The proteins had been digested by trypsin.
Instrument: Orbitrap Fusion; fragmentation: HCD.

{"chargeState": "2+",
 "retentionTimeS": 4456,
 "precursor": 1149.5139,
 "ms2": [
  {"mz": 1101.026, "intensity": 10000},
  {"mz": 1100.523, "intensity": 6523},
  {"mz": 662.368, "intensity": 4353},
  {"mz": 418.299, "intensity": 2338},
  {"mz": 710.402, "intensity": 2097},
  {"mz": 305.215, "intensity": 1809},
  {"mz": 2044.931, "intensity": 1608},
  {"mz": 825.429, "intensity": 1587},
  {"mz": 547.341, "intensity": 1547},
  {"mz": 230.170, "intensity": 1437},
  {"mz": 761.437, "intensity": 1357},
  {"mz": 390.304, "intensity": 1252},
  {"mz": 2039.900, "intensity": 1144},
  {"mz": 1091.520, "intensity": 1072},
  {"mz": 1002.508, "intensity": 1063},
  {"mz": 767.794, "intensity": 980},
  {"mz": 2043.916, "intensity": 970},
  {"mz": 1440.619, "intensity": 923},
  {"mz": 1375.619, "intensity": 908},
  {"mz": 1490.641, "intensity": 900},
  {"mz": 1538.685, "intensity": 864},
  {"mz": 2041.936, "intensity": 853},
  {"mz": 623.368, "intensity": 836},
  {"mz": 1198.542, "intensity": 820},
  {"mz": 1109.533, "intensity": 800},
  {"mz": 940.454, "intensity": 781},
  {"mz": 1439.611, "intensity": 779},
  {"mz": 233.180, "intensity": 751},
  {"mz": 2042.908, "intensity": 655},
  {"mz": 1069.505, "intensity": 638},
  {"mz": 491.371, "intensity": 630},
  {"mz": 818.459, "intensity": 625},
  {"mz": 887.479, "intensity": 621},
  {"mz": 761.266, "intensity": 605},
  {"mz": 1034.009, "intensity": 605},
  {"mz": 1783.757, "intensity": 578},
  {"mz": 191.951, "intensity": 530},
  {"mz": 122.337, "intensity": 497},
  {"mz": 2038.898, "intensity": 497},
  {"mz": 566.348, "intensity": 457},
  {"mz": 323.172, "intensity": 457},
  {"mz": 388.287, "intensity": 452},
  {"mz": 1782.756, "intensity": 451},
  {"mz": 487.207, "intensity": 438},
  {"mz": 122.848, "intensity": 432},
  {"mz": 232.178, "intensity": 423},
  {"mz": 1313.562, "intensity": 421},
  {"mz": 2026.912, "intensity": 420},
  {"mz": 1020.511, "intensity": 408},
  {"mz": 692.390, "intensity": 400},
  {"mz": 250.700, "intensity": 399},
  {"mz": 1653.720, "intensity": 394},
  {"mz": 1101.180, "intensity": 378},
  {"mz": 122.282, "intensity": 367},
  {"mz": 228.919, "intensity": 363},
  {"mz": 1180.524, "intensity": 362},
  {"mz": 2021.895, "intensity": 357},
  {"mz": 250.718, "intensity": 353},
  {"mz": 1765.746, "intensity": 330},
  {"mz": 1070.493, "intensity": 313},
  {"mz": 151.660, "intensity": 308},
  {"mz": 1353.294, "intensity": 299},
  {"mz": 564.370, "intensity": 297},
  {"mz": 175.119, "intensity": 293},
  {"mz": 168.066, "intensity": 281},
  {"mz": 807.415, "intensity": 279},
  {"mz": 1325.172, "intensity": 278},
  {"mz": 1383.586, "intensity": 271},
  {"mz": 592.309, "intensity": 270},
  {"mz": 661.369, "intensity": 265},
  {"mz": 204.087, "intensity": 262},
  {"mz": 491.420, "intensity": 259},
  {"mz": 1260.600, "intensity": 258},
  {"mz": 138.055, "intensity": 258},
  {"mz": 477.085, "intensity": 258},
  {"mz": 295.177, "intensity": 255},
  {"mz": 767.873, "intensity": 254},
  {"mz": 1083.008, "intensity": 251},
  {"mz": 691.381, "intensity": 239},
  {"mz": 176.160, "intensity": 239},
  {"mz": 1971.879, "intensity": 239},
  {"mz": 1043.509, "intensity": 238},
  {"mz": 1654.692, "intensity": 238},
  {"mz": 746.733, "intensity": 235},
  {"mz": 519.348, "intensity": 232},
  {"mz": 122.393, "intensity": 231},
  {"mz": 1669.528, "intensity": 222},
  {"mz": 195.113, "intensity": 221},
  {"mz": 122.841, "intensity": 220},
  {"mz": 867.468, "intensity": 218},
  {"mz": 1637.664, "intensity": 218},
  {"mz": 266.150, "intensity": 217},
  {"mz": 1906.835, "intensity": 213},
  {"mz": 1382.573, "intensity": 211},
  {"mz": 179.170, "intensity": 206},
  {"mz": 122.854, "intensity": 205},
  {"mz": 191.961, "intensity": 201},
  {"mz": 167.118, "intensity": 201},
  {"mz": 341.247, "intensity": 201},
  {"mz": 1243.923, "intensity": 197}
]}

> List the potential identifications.
[+304.2071]-IEDVGS[+79.9663]DEEDDSGK[+304.2071]D
Conf.: firm, 99%
Close rivals: nothing close

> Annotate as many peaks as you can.
566.348,y2
623.368,y3
710.402,y4
825.429,y5
940.454,y6
1069.505,y7
1198.542,y8
1313.562,y9
418.299,b1
547.341,b2
662.368,b3
761.437,b4
818.459,b5
692.390,y4-H2O
807.415,y5-H2O
1180.524,y8-H2O
1439.611,y11-H3PO4
1538.685,y12-H3PO4
1653.720,y13-H3PO4
1782.756,y14-H3PO4
887.479,b6-H3PO4
1002.508,b7-H3PO4
1260.600,b9-H3PO4
1375.619,b10-H3PO4
1490.641,b11-H3PO4
1034.009,b14-H3PO4²⁺
390.304,a1
519.348,a2
1100.523,p-H3PO4²⁺
305.215,whole tag
1101.026,p-H3PO4²⁺ 13C
1440.619,y11-H3PO4 13C
1783.757,y14-H3PO4 13C

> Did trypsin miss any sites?
The chain stayed uncut after K14, which makes 1.

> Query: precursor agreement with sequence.
From the calculated m/z, 1149.5113, an error of +2.2 ppm follows.

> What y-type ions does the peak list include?
y2, y3, y4, y5, y6, y7, y8 and y9.